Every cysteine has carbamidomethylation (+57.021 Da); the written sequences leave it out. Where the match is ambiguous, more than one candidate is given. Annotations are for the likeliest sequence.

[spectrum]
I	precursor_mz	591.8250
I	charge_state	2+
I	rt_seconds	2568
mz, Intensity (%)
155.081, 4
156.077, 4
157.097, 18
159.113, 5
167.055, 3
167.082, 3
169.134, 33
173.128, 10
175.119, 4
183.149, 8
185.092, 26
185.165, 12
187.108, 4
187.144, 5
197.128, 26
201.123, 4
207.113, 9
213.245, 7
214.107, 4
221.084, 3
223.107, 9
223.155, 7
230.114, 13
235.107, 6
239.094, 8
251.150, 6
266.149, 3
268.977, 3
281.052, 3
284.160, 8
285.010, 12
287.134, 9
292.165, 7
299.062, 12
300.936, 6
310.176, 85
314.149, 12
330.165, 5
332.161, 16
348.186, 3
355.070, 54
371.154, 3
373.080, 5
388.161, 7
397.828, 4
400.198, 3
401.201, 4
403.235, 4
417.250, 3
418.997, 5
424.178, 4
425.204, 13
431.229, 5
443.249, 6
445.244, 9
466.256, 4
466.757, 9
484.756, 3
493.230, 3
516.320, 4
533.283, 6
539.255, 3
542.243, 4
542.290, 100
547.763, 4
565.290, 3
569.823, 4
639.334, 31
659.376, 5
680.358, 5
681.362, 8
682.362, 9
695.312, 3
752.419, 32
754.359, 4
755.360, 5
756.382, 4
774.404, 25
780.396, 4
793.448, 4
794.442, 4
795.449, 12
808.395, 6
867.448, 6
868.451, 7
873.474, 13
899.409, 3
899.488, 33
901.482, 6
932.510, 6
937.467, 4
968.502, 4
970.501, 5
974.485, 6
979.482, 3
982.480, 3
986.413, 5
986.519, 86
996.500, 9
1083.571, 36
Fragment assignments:
542.290 → y8^2+
986.519 → y7
310.176 → y2
1083.571 → y8
899.488 → y6
169.134 → a2
752.419 → y5
639.334 → y4
197.128 → b2
185.092 → int(PS)
774.404 → int(PSFIK(hib)D)
157.097 → int(PS-28)
332.161 → int(PSF)
873.474 → b7
425.204 → y3
314.149 → int(PSF-18)
445.244 → int(PSFI)
207.113 → int(SF-28)
284.160 → b3
292.165 → y2-18
443.249 → int(IK(hib)D)
235.107 → int(SF)
533.283 → y8-18^2+
431.229 → b4
330.165 → int(K(hib)D)
659.376 → int(PSFIK(hib))
968.502 → y7-18
403.235 → a4
167.082 → int(PS-18)
266.149 → b3-18
493.230 → int(K(hib)DY)
484.756 → y7-18^2+
First choice: VPSFIK(hib)DYK (strong)
Chemical formula: C57H87N11O16 | Precursor error: +1.9 ppm | Share of listed intensity explained: 61% | Backbone bonds with an ion: 7 of 8 | Stretches of unproven order: Y8-K9

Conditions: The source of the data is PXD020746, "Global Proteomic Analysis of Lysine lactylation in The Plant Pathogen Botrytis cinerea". Peptides were produced with trypsin as the protease. Mass spectrometer: Q Exactive HF. Fragmentation method: HCD.